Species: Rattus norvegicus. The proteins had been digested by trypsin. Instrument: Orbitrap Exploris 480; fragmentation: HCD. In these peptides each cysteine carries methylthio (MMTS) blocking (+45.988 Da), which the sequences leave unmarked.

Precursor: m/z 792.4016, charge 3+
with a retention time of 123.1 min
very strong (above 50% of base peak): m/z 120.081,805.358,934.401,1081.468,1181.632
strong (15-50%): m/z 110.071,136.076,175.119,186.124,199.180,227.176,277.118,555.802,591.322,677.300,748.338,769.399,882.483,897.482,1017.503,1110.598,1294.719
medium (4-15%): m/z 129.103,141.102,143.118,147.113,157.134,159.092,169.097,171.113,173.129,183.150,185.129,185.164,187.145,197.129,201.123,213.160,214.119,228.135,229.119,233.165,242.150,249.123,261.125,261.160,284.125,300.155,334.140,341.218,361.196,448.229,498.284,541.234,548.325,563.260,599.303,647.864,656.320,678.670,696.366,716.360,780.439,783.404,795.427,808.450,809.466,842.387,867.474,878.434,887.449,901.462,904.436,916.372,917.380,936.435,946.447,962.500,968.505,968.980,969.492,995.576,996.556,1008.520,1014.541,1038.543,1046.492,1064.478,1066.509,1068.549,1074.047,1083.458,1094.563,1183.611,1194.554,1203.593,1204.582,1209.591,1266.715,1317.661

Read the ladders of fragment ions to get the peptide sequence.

Since the precursor at m/z 792.4016 has charge 3+, its neutral mass is 2374.183 Da.

y ladder from the C-terminus, baseline water + proton = 19.018:
y1 175.119: +156.101 = R
y2 361.196: +186.077 = W
y3 448.229: +87.033 = S
y4 563.260: +115.031 = D
y5 677.300: +114.040 = N
y6 748.338: +71.038 = A
y7 805.358: +57.020 = G
y8 934.401: +129.043 = E
y9 1081.468: +147.067 = F
y10 1194.554: +113.086 = L/I
MH+ minus the last y ion: 1180.64 = an unread stretch

The b series is read from the N-terminus and starts from a proton (1.007):
b2 214.119: +213.112 = possibly G + R, or N + V
b ion 599.303: +385.184 = an unread stretch
b ion 656.320: +57.017 = G
b ion 769.399: +113.079 = L/I
b ion 882.483: +113.084 = L/I
b ion 995.576: +113.093 = L/I
b ion 1110.598: +115.022 = D
b ion 1181.632: +71.034 = A
b ion 1294.719: +113.087 = L/I

These singly charged ions give only part of the sequence: <213.112><385.184>GLLLDALFEGANDSWR. Each L may be isoleucine.

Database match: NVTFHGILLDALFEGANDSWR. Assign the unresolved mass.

213.112 Da is NV, whose residues add up to 213.111.
385.184 Da is TFH, whose residues add up to 385.175.
Calculated mass 2374.171 Da; observed 2374.183 Da.

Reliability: confident
Assigned peaks:
| m/z | ion |
|---|---|
| 110.071 | imm. H |
| 120.081 | imm. F |
| 143.118 | int(GI-CO) |
| 157.134 | int(AL-CO) |
| 159.092 | imm. W |
| 171.113 | int(GI) |
| 173.129 | int(VT-CO) |
| 175.119 | y1 |
| 185.129 | int(AL) |
| 186.124 | a2 |
| 199.180 | int(IL-CO) |
| 201.123 | int(VT) |
| 214.119 | b2 |
| 227.176 | int(IL) |
| 229.119 | int(LD) |
| 233.165 | int(LF-CO) |
| 249.123 | int(TF) |
| 261.160 | int(LF) |
| 277.118 | int(FE) |
| 300.155 | b5^2 |
| 334.140 | int(FEG) |
| 361.196 | y2 |
| 448.229 | y3 |
| 498.284 | b9^2 |
| 541.234 | y9^2 |
| 555.802 | b10^2 |
| 563.260 | y4 |
| 591.322 | b11^2 |
| 599.303 | b5 |
| 647.864 | b12^2 |
| 656.320 | b6 |
| 677.300 | y5 |
| 748.338 | y6 |
| 769.399 | b7 |
| 805.358 | y7 |
| 882.483 | b8 |
| 917.380 | y8-NH3 |
| 934.401 | y8 |
| 995.576 | b9 |
| 1081.468 | y9 |
| 1110.598 | b10 |
| 1181.632 | b11 |
| 1194.554 | y10 |
| 1266.715 | a12 |
| 1294.719 | b12 |